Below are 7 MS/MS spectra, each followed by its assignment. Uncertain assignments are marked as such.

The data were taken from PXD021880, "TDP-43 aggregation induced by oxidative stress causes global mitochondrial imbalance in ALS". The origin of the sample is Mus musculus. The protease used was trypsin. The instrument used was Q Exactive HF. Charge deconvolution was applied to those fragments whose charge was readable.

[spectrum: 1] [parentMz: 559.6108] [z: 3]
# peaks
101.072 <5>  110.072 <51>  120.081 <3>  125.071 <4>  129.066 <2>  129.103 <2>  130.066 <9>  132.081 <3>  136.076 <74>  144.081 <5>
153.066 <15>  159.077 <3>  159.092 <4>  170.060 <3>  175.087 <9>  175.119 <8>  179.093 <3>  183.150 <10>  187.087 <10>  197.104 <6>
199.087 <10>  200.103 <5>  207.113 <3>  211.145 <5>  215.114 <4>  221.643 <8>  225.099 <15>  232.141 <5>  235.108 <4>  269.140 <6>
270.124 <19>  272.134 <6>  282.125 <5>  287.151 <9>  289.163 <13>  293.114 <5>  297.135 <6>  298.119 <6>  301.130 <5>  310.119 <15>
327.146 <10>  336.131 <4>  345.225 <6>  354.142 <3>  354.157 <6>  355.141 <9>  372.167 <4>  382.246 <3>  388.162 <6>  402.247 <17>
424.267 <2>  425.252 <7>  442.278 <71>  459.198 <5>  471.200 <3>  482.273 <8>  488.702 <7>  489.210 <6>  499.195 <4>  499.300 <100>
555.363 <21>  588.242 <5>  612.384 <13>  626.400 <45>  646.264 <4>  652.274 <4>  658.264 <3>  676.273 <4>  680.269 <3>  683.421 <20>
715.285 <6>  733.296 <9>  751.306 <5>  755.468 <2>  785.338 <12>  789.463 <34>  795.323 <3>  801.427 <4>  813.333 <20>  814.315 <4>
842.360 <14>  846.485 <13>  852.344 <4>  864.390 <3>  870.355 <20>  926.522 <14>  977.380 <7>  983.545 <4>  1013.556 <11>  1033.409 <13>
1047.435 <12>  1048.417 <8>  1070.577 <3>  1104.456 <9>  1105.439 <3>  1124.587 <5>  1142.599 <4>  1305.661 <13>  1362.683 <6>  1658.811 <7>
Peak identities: no assignments
Proposed peptide: none found
Measured neutral mass: 1675.811 Da

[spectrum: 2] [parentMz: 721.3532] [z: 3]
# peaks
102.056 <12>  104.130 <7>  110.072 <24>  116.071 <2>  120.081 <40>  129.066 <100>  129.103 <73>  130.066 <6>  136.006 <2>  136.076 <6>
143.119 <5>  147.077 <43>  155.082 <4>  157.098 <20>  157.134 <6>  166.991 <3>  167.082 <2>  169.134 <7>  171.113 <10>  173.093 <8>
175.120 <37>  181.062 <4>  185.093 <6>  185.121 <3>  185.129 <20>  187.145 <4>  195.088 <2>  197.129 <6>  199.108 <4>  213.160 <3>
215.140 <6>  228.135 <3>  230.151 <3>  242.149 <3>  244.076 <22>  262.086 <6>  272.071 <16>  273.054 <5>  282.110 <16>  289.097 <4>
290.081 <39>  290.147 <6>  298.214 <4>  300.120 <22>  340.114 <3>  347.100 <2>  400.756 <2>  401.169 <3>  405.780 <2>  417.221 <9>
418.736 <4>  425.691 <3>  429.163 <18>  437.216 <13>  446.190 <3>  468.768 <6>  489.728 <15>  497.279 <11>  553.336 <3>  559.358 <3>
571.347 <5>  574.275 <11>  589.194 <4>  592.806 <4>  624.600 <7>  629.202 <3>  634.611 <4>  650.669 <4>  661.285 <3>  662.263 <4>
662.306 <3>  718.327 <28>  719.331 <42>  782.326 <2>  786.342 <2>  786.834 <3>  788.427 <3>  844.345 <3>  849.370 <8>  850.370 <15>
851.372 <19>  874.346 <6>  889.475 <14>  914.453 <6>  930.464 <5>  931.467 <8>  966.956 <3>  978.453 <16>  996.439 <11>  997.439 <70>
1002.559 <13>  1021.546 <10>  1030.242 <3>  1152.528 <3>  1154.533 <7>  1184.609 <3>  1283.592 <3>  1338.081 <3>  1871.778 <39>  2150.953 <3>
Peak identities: 110.072: immonium H, 136.076: immonium Y, 175.120: y1, 230.151: b2, 417.221: y3, 418.736: b7²⁺, 489.728: y7²⁺, 553.336: b5-H2O, 571.347: b5, 592.806: b10²⁺, 718.327: y5-CH4SO, 782.326: y5, 914.453: y7-CH4SO, 966.956: y15²⁺, 978.453: y7, 1021.546: b9, 1184.609: b10
Proposed peptide: KTLLDQHGQYPVW[Dioxidation]M[Oxidation]NQR, 40%
Measured neutral mass: 2161.038 Da

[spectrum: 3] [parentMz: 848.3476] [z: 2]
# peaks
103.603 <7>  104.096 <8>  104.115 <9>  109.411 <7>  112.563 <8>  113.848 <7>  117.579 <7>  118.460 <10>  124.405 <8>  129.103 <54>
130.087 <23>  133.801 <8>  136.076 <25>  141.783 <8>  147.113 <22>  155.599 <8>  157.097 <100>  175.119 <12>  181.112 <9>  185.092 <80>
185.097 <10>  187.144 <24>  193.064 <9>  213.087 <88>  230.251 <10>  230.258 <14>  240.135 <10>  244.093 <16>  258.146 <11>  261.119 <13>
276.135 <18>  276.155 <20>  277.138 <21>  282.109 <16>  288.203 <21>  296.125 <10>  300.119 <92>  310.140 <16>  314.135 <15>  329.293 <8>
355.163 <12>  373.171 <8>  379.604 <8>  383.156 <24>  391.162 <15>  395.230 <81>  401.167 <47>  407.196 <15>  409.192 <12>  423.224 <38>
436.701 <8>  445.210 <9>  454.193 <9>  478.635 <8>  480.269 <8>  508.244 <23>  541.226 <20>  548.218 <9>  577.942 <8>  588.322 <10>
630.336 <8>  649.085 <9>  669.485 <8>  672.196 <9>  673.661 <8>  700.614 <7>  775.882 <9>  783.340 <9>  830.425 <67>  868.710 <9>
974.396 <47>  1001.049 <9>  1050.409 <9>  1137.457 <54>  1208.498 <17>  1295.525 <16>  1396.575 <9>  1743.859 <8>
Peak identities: 129.103: y1-H2O, 130.087: y1-NH3, 136.076: immonium Y, 147.113: y1, 157.097: a2, 185.092: b2, 213.087: internal PD, 258.146: y2-H2O, 276.155: y2, 282.109: b3-H2O, 296.125: internal PDT-H2O, 300.119: b3, 314.135: internal PDT, 373.171: a4, 383.156: b4-H2O, 401.167: b4, 407.196: y3, 508.244: y4, 541.226: b6-H2O, 974.396: y7, 1137.457: y8, 1208.498: y9, 1295.525: y10, 1396.575: y11
Proposed peptide: SPDTSAYC[Carbamidomethyl]YE[Methyl]TMEK, 90%
Modified residues: carbamidomethylation on C8 and methylation on E10 | Share of listed intensity explained: 54% | Bond coverage: 10 of 13 | Protein's organism: Mus musculus | Measured neutral mass: 1694.681 Da

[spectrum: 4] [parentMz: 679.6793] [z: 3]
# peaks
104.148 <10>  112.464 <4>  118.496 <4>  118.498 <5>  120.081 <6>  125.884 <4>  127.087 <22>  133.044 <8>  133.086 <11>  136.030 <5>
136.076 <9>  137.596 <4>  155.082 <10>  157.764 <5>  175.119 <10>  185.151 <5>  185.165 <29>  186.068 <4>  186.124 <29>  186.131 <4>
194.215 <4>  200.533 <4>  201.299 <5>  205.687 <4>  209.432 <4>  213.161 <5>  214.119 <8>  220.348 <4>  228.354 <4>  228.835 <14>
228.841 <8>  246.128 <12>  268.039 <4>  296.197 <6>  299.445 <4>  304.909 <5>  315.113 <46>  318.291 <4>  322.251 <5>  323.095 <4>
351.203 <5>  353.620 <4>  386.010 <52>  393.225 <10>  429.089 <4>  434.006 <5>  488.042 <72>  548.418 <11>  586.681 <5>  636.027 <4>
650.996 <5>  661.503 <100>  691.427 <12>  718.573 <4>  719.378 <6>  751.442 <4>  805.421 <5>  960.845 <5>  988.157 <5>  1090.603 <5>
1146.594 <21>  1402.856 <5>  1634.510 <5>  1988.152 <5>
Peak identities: 120.081: immonium F, 127.087: a2, 133.044: immonium C(cam), 136.076: immonium Y, 155.082: b2, 175.119: y1, 315.113: b3, 393.225: y3, 691.427: y5, 805.421: y13²⁺, 1090.603: y9
Proposed peptide: GPC[Carbamidomethyl]IIYNEDNGIIK[Carbamidomethyl]AFR, 40%
Measured neutral mass: 2036.016 Da

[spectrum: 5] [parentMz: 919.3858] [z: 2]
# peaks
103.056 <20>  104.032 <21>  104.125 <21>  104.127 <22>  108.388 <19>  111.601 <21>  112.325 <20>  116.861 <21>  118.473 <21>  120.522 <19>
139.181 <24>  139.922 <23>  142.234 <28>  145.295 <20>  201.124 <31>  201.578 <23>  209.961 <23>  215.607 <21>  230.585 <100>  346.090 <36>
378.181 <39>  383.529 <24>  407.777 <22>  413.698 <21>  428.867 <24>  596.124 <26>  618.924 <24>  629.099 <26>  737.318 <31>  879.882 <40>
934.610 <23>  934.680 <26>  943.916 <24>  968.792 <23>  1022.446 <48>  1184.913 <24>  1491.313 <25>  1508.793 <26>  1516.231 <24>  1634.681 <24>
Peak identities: no assignments
Proposed peptide: not identified
Measured neutral mass: 1836.757 Da

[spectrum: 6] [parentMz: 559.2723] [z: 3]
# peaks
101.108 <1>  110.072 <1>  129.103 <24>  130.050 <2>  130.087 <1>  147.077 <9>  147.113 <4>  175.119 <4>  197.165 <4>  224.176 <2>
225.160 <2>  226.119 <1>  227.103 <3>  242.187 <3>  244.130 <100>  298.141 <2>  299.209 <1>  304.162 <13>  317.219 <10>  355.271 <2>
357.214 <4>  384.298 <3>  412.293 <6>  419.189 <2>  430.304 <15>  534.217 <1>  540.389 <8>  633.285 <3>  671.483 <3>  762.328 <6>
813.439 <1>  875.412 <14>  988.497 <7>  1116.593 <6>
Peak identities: no assignments
Proposed peptide: not identified
Measured neutral mass: 1674.795 Da

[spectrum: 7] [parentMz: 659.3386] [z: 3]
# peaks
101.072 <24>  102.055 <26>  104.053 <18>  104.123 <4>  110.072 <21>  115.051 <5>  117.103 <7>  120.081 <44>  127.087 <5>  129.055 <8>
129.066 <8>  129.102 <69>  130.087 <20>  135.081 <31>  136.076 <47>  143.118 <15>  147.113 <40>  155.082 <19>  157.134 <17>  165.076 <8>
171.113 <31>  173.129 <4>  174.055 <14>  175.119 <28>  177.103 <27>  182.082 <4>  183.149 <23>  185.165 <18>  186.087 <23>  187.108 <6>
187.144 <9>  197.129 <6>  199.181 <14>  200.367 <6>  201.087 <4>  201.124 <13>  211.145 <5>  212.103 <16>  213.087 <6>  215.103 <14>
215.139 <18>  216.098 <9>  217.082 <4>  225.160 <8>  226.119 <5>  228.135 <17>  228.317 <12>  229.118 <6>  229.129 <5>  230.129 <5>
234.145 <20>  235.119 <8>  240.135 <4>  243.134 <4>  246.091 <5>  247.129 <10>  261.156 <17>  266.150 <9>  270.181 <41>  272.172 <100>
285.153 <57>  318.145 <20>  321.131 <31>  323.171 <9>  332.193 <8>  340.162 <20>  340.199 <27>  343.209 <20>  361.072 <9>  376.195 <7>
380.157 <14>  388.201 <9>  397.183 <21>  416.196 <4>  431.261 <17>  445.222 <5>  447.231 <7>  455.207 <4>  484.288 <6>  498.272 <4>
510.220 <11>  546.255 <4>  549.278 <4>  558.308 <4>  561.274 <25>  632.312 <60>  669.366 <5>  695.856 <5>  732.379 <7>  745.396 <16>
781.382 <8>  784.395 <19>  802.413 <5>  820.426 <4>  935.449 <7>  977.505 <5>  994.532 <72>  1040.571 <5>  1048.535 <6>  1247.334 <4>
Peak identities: 101.072: immonium Q, 104.053: immonium M, 110.072: immonium H, 115.051: b2, 129.102: y1-H2O, 130.087: y1-NH3, 147.113: y1, 212.103: internal GPG, 228.135: b3, 234.145: y2, 246.091: internal GMG, 285.153: b4, 340.162: internal PGGQ, 388.201: a5, 416.196: b5, 455.207: b6-H2O, 484.288: y4, 669.366: y6, 695.856: y14²⁺, 784.395: y7, 977.505: y9-NH3, 994.532: y9
Proposed peptide: GGIGMGLGPGGQPIDANHLSK, 99%
Modified residues: none | Share of listed intensity explained: 29% | Bond coverage: 11 of 20 | Protein's organism: Mus musculus | Measured neutral mass: 1974.994 Da